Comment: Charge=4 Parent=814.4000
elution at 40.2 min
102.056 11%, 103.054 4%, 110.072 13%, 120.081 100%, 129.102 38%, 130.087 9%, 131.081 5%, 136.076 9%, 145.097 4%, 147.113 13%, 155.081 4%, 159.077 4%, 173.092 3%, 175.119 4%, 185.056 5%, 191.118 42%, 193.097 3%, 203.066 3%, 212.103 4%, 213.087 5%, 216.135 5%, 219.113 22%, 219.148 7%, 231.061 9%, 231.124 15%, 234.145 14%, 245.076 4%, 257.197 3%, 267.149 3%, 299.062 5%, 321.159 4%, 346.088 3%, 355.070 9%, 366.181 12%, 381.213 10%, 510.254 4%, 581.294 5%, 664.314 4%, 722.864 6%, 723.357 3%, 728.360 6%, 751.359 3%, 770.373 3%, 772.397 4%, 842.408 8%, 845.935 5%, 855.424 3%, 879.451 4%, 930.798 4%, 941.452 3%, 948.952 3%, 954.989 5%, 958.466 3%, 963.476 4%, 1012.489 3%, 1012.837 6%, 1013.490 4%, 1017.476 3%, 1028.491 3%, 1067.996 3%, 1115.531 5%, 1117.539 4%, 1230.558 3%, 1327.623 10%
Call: AFFVQTC(+57.02)REEHKKKHPDSSVNFAEFSK as its M+1 isotope - 65%; else AFFVQ(+0.98)TC(+57.02)REEHKKKHPDSSVNFAEFSK - 25%
Organism: Homo sapiens
Measured neutral mass: 3253.571 Da (M+1 peak)
Labelled peaks under the best match:
* 102.056 = immonium E
* 110.072 = immonium H
* 120.081 = immonium F
* 129.102 = y1-H2O
* 130.087 = y1-NH3
* 147.113 = y1
* 185.056 = int(DS-H2O)
* 191.118 = a2
* 203.066 = int(DS)
* 213.087 = int(PD)
* 216.135 = y2-H2O
* 219.113 = b2
* 234.145 = y2
* 257.197 = int(KK)
* 366.181 = b3
* 381.213 = y3
* 510.254 = y4
* 581.294 = y5
* 664.314 = y12++
* 728.360 = y6
* 842.408 = y7
* 954.989 = b15-H2O++
* 958.466 = b24+++
* 963.476 = y24+++
* 1012.489 = y25+++
* 1115.531 = y10
* 1230.558 = y11
* 1327.623 = y12

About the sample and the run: Organism(s): Homo sapiens. The study maps proteome changes in primary human peripheral blood mononuclear cells upon inflammatory stimulation and the counter-regulation by dexamethasone. This dataset holds the nuclear protein fraction of inflammation-stimulated cells from three donors, each split into four parts measured in duplicate. Experimental condition: material: peripheral blood mononuclear cells; treatment: inflammatory stimulation; extract: nuclear proteins; method: Q Exactive LC-MS/MS. For these spectra the fragmentation method was HCD.